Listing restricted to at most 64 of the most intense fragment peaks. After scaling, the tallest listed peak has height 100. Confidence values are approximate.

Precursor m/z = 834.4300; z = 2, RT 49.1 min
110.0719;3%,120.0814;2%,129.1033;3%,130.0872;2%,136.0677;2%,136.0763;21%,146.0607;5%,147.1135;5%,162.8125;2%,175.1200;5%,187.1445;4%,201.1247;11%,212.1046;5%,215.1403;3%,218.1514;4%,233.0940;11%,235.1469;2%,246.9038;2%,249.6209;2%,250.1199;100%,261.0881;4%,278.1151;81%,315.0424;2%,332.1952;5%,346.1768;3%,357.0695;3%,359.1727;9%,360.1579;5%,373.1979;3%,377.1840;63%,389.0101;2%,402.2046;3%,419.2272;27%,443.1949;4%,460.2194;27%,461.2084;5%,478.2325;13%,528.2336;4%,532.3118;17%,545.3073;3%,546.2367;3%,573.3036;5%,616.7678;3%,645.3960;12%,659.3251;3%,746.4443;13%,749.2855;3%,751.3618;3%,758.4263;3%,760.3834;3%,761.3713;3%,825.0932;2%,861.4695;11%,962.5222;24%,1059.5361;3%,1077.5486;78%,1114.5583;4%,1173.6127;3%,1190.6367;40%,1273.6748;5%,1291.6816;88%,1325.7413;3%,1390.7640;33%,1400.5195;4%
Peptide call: NYVTIDTDTLLSNAK (confidence 0.99)
Mods: none
Chemical formula: C72H118N18O27
Precursor mass error: +2.4 ppm
Protein: Importin-8 (IPO8, O15397)
Species: Homo sapiens
Precursor neutral mass: 1666.845 Da
Order not fixed by the main ion series: N1-Y2
Fragment matches:
147.1135,y1
218.1514,y2
332.1952,y3
419.2272,y4
532.3118,y5
645.3960,y6
746.4443,y7
861.4695,y8
962.5222,y9
1077.5486,y10
1190.6367,y11
1291.6816,y12
278.1151,b2
377.1840,b3
478.2325,b4
129.1033,y1-18
130.0872,y1-17
201.1247,y2-17
402.2046,y4-17
1059.5361,y10-18
1173.6127,y11-17
1273.6748,y12-18
261.0881,b2-17
359.1727,b3-18
360.1579,b3-17
460.2194,b4-18
461.2084,b4-17
573.3036,b5-18
250.1199,a2
187.1445,internal-TI-28
215.1403,internal-TI
136.0763,immonium Y

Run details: Organism of origin: Homo sapiens. Fragmentation technique: HCD.